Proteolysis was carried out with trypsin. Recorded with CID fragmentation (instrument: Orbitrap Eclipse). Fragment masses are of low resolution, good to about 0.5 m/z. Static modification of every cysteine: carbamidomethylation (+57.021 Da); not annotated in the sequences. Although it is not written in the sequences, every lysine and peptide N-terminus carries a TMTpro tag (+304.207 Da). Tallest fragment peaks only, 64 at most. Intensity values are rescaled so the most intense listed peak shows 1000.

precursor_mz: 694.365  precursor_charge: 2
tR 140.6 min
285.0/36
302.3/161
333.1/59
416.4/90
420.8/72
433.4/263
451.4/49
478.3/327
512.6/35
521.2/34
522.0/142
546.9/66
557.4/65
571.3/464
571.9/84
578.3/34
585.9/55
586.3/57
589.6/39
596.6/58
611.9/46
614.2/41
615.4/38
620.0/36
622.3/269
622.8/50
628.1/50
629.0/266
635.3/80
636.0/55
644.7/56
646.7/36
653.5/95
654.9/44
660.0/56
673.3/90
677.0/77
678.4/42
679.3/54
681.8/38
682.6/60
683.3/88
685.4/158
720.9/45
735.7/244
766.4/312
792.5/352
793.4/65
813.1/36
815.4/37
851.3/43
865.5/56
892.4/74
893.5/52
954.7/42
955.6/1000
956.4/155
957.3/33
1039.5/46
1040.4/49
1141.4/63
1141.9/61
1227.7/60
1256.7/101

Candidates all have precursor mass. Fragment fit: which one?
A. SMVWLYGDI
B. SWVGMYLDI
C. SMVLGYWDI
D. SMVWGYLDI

Chosen: C (SMVLGYWDI).

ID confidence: very strong, 99%
Ion assignments: 433.4 (y3); 653.5 (y5); 766.4 (y6); 865.5 (y7); 622.3 (b3); 735.7 (b4); 792.5 (b5); 955.6 (b6); 1141.9 (b7); 1256.7 (b8); 578.3 (y4-H2O); 635.3 (y5-H2O); 685.4 (p-H2O^2); 793.4 (b5 M+1)